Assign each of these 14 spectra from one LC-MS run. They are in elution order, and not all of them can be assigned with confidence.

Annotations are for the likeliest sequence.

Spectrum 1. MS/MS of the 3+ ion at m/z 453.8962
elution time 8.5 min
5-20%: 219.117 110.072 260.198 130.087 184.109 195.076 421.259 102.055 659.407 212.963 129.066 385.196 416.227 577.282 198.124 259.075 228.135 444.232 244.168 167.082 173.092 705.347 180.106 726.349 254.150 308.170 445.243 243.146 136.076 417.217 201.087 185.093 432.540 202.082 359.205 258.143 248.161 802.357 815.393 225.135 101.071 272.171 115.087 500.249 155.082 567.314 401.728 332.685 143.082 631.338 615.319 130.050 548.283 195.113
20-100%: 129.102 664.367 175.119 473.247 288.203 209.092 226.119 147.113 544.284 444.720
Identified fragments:
* 175.12 = y1+ +R
* 359.21 = y3+ +PS
* 180.11 = y3++
* 416.23 = y4+ +G
* 473.25 = y5+ +G
* 544.28 = y6+ +A
* 615.32 = y7+ +A
* 815.39 = b9+
* 726.35 = b8-H2O+
* 102.06 = immonium E
Ranking:
#1 AKEAEGGTAAGGPSR picked at isotope +1	fairly confident

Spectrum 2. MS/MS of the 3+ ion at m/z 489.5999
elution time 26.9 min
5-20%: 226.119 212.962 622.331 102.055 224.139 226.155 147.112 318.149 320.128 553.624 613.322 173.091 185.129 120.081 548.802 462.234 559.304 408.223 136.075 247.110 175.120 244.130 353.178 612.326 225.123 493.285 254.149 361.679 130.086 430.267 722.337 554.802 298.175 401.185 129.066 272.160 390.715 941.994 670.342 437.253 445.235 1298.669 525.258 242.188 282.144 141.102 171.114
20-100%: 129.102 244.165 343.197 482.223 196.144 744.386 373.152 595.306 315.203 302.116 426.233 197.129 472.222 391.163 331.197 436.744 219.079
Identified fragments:
* 147.11 = y1+ +K
* 244.17 = y2+ +P
* 331.20 = y3+ +S
* 430.27 = y4+ +V
* 559.30 = y5+ +E
* 744.39 = y7+ +GQ
* 436.74 = y8++ +K
* 493.29 = y9++ +L
* 548.80 = y10++ +E(-18.01)
* 613.32 = y11++ +E
* 482.22 = b4+
* 595.31 = b5+ +L
* 390.72 = b7++ +KG
* 129.10 = y1-H2O+
* 130.09 = y1-NH3+
* 226.16 = y2-H2O+
* 670.34 = y6-NH3+
* 224.14 = b2-H2O+
* 225.12 = b2-NH3+
* 353.18 = b3-H2O+
* 343.20 = a3+
* 102.06 = immonium E
Ranking:
#1 QIEE(-18.01)LKGQEVSPK	leaning
#2 QIE(-18.01)ELKGQEVSPK	doubtful

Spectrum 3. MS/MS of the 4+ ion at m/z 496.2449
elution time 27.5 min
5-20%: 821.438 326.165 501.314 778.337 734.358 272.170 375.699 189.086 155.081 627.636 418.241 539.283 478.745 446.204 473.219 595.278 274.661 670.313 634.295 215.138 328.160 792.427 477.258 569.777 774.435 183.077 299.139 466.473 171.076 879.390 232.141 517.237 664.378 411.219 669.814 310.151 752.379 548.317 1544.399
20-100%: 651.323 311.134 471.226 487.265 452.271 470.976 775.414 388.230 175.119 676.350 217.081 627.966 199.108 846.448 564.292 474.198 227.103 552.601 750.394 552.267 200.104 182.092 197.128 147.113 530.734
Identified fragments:
* 175.12 = y1+ +R
* 477.26 = y3+ +C(+71.04)K
* 564.29 = y4+ +S
* 651.32 = y5+ +S
* 750.39 = y6+ +V
* 375.70 = y6++
* 821.44 = y7+ +A
* 411.22 = y7++
* 569.78 = y10++ +MDA
* 634.30 = y11++ +E
* 669.81 = y12++ +A
* 552.27 = y15+++ +STK
* 595.28 = y16+++ +E
* 627.64 = y17+++ +P
* 470.98 = y17++++
* 197.13 = b2+ +VP
* 326.17 = b3+ +E
* 471.23 = y17++++ isotope
* 552.60 = y15+++ isotope
* 627.97 = y17+++ isotope
* 670.31 = y12++ isotope
Ranking:
#1 VPESTKAEMDAAVSSC(+71.04)KR picked at isotope +2	confident

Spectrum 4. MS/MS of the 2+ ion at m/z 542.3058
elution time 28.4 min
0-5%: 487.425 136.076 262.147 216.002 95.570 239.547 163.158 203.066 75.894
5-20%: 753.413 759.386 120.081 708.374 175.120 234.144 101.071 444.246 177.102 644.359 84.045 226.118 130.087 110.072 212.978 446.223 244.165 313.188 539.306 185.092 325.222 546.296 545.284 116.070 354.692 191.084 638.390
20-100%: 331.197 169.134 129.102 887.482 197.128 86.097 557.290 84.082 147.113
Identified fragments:
* 147.11 = y1+ +K
* 234.14 = y2+ +S
* 331.20 = y3+ +P
* 446.22 = y4+ +D
* 644.36 = y6+ +VV
* 759.39 = y7+ +D
* 887.48 = y8+ +K
* 444.25 = y8++
* 197.13 = b2+ +PV
* 325.22 = b3+ +K
* 638.39 = b6+ +DVV
* 753.41 = b7+ +D
* 129.10 = y1-H2O+
* 130.09 = y1-NH3+
* 313.19 = y3-H2O+
* 169.13 = a2+
* 185.09 = int(PS)
* 84.08 = immonium K-NH3
Ranking:
#1 PVKDVVDPSK	confident

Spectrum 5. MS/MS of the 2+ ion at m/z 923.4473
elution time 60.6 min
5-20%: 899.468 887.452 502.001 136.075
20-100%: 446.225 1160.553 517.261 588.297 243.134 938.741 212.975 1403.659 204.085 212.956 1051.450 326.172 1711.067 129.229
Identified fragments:
* 446.23 = y4+
* 517.26 = y5+ +A
* 588.30 = y6+ +A
* 887.45 = y9+ +N(+0.98)AL
* 1160.55 = y11+ +SW
* 1403.66 = y13+ +NE
* 243.13 = b2+ +IE
* 326.17 = b3-H2O+
Ranking:
#1 IETVNESWN(+0.98)ALAAPSDK	fairly confident

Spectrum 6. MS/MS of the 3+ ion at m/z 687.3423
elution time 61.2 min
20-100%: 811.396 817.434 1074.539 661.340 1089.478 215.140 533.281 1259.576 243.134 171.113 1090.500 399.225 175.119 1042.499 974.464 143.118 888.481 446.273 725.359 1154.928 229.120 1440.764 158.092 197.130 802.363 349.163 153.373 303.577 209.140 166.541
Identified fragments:
* 175.12 = y1+ +R
* 349.16 = y2+ +C(+71.04)
* 533.28 = y4+ +AL
* 661.34 = y5+ +Q
* 817.43 = y7+ +GV
* 888.48 = y8+ +A
* 1074.54 = y10+ +GE
* 243.13 = b2+ +EL
* 1042.50 = b10+
* 158.09 = y1-NH3+
* 215.14 = a2+
* 143.12 = int(IG-CO)
* 171.11 = int(IG)
* 229.12 = int(DI)
Ranking:
#1 ELVVSNN(+0.98)DIGEAGVQALC(+71.04)R picked at isotope +1	tentative
#2 ELVVSN(+0.98)NDIGEAGVQALC(+71.04)R picked at isotope +1	tentative

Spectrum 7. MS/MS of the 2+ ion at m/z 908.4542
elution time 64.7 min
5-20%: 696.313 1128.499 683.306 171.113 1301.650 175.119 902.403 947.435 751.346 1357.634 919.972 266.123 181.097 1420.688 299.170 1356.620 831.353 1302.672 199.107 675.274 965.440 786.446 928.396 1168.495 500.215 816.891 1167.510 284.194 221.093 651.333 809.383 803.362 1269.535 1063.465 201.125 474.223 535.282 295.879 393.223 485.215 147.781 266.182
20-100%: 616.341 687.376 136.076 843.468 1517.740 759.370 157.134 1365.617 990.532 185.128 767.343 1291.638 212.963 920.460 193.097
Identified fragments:
* 175.12 = y1+ +R
* 616.34 = y6+
* 687.38 = y7+ +A
* 786.45 = y8+ +V
* 843.47 = y9+ +G
* 990.53 = y10+ +F
* 1291.64 = y13+ +N(-17.03)GF
* 1420.69 = y14+ +E
* 1517.74 = y15+ +P
* 759.37 = y15++
* 185.13 = b2+ +AI
* 299.17 = b3+ +N
* 157.13 = a2+
* 171.11 = int(VA)
* 675.27 = int(PEN(-17.03)GFF)
Ranking:
#1 AINPEN(-17.03)GFFGVAPGTSVR	leaning

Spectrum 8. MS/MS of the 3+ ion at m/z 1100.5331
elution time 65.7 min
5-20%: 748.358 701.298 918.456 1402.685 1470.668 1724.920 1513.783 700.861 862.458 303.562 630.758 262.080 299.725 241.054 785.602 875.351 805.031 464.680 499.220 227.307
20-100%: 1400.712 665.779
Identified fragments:
* 748.36 = y7+
* 918.46 = y9+ +GL
* 1400.71 = y14+
* 700.86 = y14++
* 1513.78 = y15+ +L
* 862.46 = y17++ +PL
Ranking:
#1 SPGSPTPSM(+15.99)SADQAASSPLLPLNSAGLSQGDVSR picked at isotope +1	tentative
#2 SP(+15.99)GSPTPSMSADQAASSPLLPLNSAGLSQGDVSR picked at isotope +1	doubtful

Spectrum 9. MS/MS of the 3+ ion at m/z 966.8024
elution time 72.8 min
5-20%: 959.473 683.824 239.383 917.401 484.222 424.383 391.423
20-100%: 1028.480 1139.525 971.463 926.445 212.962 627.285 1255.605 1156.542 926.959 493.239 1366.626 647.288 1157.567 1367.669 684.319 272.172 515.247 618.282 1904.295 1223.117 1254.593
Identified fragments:
* 484.22 = y3+ +C(+71.04)YK
* 647.29 = y4+ +Y
* 971.46 = y7+ +PNL
* 1028.48 = y8+ +G
* 1156.54 = y9+ +Q
* 1255.61 = y10+ +V
* 627.29 = b13++
* 1366.63 = b14+ +L
* 683.82 = b14++
* 1139.53 = y9-NH3+
* 618.28 = b13-H2O++
* 926.45 = b18-H2O++
* 926.96 = b18-NH3++
Ranking:
#1 SLGPHSC(+71.04)SAN(+0.98)GLGLYLVQGPNLYC(+71.04)YK picked at isotope +1	fairly confident

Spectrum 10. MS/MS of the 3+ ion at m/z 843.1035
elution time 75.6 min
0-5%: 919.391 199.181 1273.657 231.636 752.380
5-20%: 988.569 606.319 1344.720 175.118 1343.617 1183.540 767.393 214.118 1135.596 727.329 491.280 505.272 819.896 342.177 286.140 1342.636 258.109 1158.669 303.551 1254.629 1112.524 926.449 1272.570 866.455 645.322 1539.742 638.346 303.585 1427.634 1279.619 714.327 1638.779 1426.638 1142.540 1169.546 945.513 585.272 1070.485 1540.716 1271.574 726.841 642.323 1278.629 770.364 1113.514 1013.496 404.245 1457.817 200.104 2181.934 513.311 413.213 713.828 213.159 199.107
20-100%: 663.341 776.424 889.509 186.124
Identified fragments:
* 175.12 = y1+ +R
* 505.27 = y5+
* 606.32 = y6+ +T
* 663.34 = y7+ +G
* 776.42 = y8+ +I
* 889.51 = y9+ +L
* 988.57 = y10+ +V
* 1158.67 = y12+ +GL
* 1457.82 = y15+ +IAN(+0.98)
* 1135.60 = y23++
* 258.11 = b3+ +AAD
* 1070.49 = b11+
* 1183.54 = b12+ +I
* 1426.64 = b15+ +AN(+0.98)G
* 713.83 = b15++
* 1539.74 = b16+ +L
* 770.36 = b16++
* 1638.78 = b17+ +V
* 819.90 = b17++
* 645.32 = y7-H2O+
* 585.27 = b6-H2O+
* 199.11 = int(PT)
* 213.16 = int(LV)
* 286.14 = int(N(+0.98)GL)
* 714.33 = b15++ isotope
* 1427.63 = b15+ isotope
Ranking:
#1 AADPTFAMGHAIAN(+0.98)GLVLIGTGSSVR	fairly confident

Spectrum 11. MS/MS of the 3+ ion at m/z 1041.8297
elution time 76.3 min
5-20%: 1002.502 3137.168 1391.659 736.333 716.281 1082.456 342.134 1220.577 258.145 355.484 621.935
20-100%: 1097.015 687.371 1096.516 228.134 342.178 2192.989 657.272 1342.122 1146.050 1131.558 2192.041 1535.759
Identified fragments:
* 687.37 = y6+
* 1002.50 = y9+ +DTV
* 1131.56 = y10+ +E
* 1535.76 = y14+
* 2192.04 = y20+
* 1096.52 = y20++
* 1146.05 = y21++ +V
* 228.13 = b2+ +VQ
* 342.18 = b3+ +N
* 258.15 = y2-H2O+
* 657.27 = int(PEDSLD)
* 1097.02 = y20++ isotope
Ranking:
#1 VQNVEDFVPEDSLDGSFLEDTVPAKDEK picked at isotope +1	fairly confident

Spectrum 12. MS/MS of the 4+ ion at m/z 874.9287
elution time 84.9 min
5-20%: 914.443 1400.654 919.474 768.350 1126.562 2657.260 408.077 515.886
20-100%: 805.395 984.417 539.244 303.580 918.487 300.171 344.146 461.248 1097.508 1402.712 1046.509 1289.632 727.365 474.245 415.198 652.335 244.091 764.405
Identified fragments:
* 461.25 = y3+ +WQK
* 805.40 = y6+ +GC(+71.04)L
* 918.49 = y7+ +L
* 1289.63 = y10+ +DQQ
* 1402.71 = y11+ +L
* 300.17 = b2+ +IW
* 415.20 = b3+ +D
* 244.09 = int(DQ)
Ranking:
#1 IWDVNVNSVVNTFTM(+15.99)GSNVLDQQLGC(+71.04)LWQK picked at isotope +1	doubtful
#2 IWDVNVNSVVN(+0.98)TFTM(+15.99)GSNVLDQQLGC(+71.04)LWQK	doubtful
#3 IWDVNVN(+0.98)SVVNTFTM(+15.99)GSNVLDQQLGC(+71.04)LWQK	doubtful
#4 IWDVNVNSVVNTFTM(+15.99)GSN(+0.98)VLDQQLGC(+71.04)LWQK	doubtful

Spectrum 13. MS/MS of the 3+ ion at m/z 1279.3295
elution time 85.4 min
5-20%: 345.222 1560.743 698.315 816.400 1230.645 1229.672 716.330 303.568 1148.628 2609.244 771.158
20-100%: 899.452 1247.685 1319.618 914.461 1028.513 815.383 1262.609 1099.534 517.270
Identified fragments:
* 345.22 = y3+ +AVR
* 517.27 = y5+ +GD
* 899.45 = y9+
* 1028.51 = y10+ +E
* 1099.53 = y11+ +A
* 1262.61 = y12+ +Y
* 1319.62 = y13+ +G
* 1560.74 = y15+ +LQ
* 1148.63 = b11+
* 1247.69 = b12+ +V
* 1229.67 = b12-H2O+
Ranking:
#1 TEPLPGETPLLVPGDPYSVVVLLQGYAEPEGVGDAVR picked at isotope +2	fairly confident

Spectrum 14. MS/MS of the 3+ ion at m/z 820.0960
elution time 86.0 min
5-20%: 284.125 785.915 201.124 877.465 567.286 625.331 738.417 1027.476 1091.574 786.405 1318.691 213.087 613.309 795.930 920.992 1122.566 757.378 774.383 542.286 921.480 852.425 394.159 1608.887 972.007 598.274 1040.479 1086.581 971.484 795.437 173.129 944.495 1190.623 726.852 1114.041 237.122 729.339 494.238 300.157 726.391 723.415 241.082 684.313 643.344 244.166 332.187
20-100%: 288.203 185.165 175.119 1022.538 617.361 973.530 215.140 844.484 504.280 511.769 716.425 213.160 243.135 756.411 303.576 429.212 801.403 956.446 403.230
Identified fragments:
* 175.12 = y1+ +R
* 288.20 = y2+ +I
* 403.23 = y3+ +D
* 504.28 = y4+ +T
* 617.36 = y5+ +L
* 716.43 = y6+ +V
* 844.48 = y7+ +Q
* 973.53 = y8+ +E
* 785.92 = y14++
* 243.14 = b2+ +LE
* 429.21 = b3+ +W
* 643.34 = b5+ +LT
* 625.33 = b5-H2O+
* 738.42 = b6-H2O+
* 215.14 = a2+
* 284.13 = int(PDA)
Ranking:
#1 LEWLTLMPDASNLEQVLTDIR picked at isotope +1	confident

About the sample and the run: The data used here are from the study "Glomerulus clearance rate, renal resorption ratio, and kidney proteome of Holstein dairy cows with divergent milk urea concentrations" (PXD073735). Species: Bos taurus. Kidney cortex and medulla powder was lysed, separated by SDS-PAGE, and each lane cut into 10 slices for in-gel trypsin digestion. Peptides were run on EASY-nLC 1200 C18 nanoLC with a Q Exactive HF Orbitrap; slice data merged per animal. Recorded for this sample: strain: German Holstein; material: kidney cortex and medulla; medium: total mixed ration, 15% crude protein. Protease for the digest: trypsin. Measured on Q Exactive HF.